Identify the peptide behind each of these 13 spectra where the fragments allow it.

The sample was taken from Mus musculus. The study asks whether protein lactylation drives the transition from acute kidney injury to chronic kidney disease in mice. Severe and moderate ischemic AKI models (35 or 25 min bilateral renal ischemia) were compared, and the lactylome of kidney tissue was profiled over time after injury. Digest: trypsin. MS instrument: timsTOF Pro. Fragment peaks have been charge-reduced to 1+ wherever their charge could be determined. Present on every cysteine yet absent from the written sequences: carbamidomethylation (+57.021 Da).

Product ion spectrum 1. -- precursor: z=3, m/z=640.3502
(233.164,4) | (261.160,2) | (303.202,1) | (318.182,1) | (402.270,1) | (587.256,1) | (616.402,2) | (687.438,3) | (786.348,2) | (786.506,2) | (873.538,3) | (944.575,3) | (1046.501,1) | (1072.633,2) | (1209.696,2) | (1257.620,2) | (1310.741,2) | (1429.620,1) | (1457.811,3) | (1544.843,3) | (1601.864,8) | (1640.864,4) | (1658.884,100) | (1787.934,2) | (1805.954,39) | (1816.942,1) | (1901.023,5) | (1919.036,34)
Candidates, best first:
  LFGGSFTHQASVAK[hydroxyisobutyryl]VVGK, good
Mass error: -1.3 ppm
Precursor neutral mass: 1918.029 Da
Ions assigned:
  233.16 a2
  261.16 b2
  303.20 y3
  318.18 b3
  402.27 y4
  616.40 y5
  687.44 y6
  786.51 y7
  873.54 y8
  944.58 y9
  1046.50 b10
  1072.63 y10
  1209.70 y11
  1310.74 y12
  1457.81 y13
  1544.84 y14
  1601.86 y15
  1640.86 y16-H2O
  1658.88 y16
  1787.93 y17-H2O
  1805.95 y17
  1919.04 precursor

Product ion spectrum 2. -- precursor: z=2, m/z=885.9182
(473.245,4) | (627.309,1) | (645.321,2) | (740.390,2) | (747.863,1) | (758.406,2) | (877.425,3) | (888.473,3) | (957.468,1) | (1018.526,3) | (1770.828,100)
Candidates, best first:
  HSK[hydroxyisobutyryl]LFEEPEDPSNR, speculative
Precursor neutral mass: 1769.822 Da
Ions assigned:
  473.25 y4
  957.47 b7
  1770.83 precursor

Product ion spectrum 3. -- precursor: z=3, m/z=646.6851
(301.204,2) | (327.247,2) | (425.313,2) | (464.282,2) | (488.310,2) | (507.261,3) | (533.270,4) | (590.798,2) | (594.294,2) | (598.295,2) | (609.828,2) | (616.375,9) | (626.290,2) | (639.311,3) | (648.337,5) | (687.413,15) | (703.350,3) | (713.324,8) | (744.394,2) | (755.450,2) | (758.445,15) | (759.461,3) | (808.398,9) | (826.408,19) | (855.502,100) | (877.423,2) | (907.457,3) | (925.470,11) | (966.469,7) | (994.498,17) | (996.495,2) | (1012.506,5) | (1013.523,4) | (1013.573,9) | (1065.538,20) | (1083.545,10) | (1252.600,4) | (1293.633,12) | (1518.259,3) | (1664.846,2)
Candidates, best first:
  DPLHYSIVSAPAAQK[hydroxyisobutyryl]VR, good
Mass error: -1.9 ppm
Protein match: D-glutamate cyclase, mitochondrial (Dglucy, Q8BH86)
Precursor neutral mass: 1937.033 Da
Ions assigned:
  488.31 y3
  533.27 b10-H2O++
  590.80 b11++
  598.30 a5
  616.38 y4
  626.29 b5
  687.41 y5
  713.32 b6
  758.45 y6
  808.40 b7-H2O
  826.41 b7
  855.50 y7
  907.46 b8-H2O
  925.47 b8
  994.50 b9-H2O
  1012.51 b9
  1013.57 y9
  1065.54 b10-H2O
  1083.55 b10
  1664.85 b15

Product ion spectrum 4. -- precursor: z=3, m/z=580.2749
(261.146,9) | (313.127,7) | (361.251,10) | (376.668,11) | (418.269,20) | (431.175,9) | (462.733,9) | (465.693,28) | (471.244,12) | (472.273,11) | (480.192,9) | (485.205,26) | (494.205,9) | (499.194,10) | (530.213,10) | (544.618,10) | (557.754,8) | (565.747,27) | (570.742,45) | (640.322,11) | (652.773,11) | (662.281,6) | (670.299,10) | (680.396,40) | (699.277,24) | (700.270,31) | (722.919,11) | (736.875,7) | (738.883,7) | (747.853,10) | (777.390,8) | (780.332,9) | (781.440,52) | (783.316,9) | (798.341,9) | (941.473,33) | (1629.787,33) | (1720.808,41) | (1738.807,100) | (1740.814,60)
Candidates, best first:
  EHYPN[Deamidated]GVCTVYGK[hydroxyisobutyryl]K, tentative
Precursor neutral mass: 1737.803 Da
Ions assigned:
  361.25 y2
  418.27 y3
  462.73 y7-NH3++
  471.24 y7++
  530.21 b9++
  570.74 b10-H2O++
  652.77 b11-NH3++
  680.40 y5
  699.28 b6
  780.33 b7-H2O
  781.44 y6
  798.34 b7
  941.47 y7
  1738.81 precursor

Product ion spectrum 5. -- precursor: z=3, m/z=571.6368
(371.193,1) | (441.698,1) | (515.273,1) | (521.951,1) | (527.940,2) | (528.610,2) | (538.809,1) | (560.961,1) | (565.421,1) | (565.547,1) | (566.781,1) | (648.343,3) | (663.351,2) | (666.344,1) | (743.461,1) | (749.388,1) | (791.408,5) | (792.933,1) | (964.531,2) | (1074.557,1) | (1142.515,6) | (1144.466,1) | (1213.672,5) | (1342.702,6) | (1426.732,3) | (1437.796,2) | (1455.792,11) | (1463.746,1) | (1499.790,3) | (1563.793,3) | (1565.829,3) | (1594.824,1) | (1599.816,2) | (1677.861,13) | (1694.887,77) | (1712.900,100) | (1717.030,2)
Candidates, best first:
  EQLEHIK[hydroxyisobutyryl]THELHL, good
Mass error: -0.4 ppm
Protein match: Tyrosine-protein kinase CSK (Csk, P41241)
Precursor neutral mass: 1711.889 Da
Ions assigned:
  371.19 b3
  538.81 y8++
  648.34 y5
  663.35 y10-NH3++
  666.34 b10++
  749.39 y6
  791.41 b12++
  1213.67 y9
  1342.70 y10
  1426.73 b11-H2O
  1437.80 y11-H2O
  1455.79 y11
  1563.79 b12-H2O
  1565.83 y12-H2O
  1712.90 precursor

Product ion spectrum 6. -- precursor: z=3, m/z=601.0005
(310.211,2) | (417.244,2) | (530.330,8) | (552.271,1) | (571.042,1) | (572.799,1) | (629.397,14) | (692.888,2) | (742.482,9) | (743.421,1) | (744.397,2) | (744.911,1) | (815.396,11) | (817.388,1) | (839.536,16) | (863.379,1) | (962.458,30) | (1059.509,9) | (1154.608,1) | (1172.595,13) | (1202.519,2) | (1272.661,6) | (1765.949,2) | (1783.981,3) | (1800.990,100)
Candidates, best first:
  VK[hydroxyisobutyryl]DRDDFPIVLVGNK, good
Mass error: +0.8 ppm
Protein match: Ras-related protein R-Ras (Rras, P10833)
Precursor neutral mass: 1799.980 Da
Ions assigned:
  310.21 int(PIV)
  417.24 y4
  530.33 y5
  629.40 y6
  742.48 y7
  744.40 y13++
  815.40 b6
  839.54 y8
  962.46 b7
  1059.51 b8
  1172.60 b9
  1800.99 precursor

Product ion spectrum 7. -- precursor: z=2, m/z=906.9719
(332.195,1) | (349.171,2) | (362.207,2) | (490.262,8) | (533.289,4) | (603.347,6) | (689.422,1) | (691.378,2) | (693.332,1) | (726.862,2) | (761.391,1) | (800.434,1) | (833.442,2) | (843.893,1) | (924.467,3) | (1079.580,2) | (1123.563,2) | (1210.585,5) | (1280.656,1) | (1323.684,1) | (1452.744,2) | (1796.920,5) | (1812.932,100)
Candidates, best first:
  FK[hydroxyisobutyryl]QISQAYEVLADSK, good
Mass error: -0.7 ppm
Protein match: DnaJ homolog subfamily A member 1 (Dnaja1, P63037)
Precursor neutral mass: 1811.929 Da
Ions assigned:
  349.17 y3
  362.21 b2
  490.26 b3
  533.29 y5
  603.35 b4
  761.39 y7
  800.43 b6-H2O
  833.44 y14++
  924.47 y8
  1123.56 y10
  1210.59 y11
  1280.66 b10
  1323.68 y12
  1812.93 precursor

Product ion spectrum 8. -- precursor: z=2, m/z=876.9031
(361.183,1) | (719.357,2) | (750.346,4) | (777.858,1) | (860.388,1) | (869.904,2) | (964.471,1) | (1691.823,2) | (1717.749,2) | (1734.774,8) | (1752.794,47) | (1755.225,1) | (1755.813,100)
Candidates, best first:
  EALNSCNK[hydroxyisobutyryl]M[Oxidation]EIEGR, tentative
Precursor neutral mass: 1751.792 Da
Ions assigned:
  361.18 y3
  750.35 y6
  964.47 y7
  1752.79 precursor

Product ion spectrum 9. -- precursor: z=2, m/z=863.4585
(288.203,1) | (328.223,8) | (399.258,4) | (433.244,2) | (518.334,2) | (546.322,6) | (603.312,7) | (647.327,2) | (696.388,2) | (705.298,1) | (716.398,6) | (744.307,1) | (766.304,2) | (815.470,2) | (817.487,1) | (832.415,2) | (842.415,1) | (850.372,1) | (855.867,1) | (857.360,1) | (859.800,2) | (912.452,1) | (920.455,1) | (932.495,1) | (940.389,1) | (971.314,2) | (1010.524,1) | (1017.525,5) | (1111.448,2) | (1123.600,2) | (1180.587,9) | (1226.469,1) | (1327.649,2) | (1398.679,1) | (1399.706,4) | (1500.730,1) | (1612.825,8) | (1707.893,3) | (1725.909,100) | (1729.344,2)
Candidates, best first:
  IK[hydroxyisobutyryl]AFYSDVIAEDLR, good
Mass error: +2.3 ppm
Protein match: Solute carrier family 12 member 3 (Slc12a3, P59158)
Precursor neutral mass: 1724.902 Da
Ions assigned:
  288.20 y2
  328.22 b2
  399.26 b3
  433.24 int(K[hydroxyisobutyryl]AF)
  518.33 a4
  546.32 b4
  603.31 y5
  716.40 y6
  815.47 y7
  1010.52 b8
  1017.53 y9
  1123.60 b9
  1180.59 y10
  1327.65 y11
  1398.68 y12
  1612.83 y13
  1725.91 precursor

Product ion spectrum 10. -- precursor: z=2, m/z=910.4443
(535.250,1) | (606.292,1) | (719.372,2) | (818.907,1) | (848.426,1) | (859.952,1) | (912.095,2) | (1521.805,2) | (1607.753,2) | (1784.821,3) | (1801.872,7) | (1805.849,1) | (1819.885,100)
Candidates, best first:
  QGLETDNK[hydroxyisobutyryl]ELACEVK, speculative
Precursor neutral mass: 1818.874 Da
Ions assigned:
  535.25 y4
  606.29 y5
  719.37 y6
  848.43 y7
  1819.89 precursor

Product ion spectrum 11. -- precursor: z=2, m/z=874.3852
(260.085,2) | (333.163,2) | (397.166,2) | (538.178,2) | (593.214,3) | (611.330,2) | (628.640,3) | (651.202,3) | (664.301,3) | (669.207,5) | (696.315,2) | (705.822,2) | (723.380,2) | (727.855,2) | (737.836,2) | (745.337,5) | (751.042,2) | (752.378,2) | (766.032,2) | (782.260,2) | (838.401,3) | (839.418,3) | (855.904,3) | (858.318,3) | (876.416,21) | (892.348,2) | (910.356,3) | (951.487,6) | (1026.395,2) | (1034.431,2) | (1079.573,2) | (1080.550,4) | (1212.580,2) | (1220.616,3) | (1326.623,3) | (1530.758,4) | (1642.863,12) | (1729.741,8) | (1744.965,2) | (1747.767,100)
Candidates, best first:
  DGSYDMQIDNK[Lactyl]SFR, tentative
Precursor neutral mass: 1746.756 Da
Ions assigned:
  260.09 b3
  538.18 b5
  651.20 b6-H2O
  669.21 b6
  723.38 y5
  838.40 y6
  892.35 b8-H2O
  910.36 b8
  951.49 y7

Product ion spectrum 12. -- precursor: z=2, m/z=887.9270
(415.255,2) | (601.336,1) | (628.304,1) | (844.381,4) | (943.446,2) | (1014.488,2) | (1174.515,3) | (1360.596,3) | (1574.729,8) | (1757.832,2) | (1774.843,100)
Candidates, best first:
  TVK[hydroxyisobutyryl]WCAVSEHENTK, good
Mass error: +2.2 ppm
Precursor neutral mass: 1773.839 Da
Ions assigned:
  415.26 b3
  601.34 b4
  628.30 y5
  844.38 y7
  943.45 y8
  1014.49 y9
  1174.52 y10
  1360.60 y11
  1574.73 y12
  1774.84 precursor

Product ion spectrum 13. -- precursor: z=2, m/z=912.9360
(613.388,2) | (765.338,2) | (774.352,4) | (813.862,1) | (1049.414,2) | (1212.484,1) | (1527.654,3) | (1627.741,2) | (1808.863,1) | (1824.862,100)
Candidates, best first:
  VVVTK[hydroxyisobutyryl]YCDPDSYHR, tentative
Precursor neutral mass: 1823.857 Da
Ions assigned:
  613.39 b5
  774.35 y6
  813.86 y12++
  1049.41 y8
  1212.48 y9
  1527.65 y11
  1824.86 precursor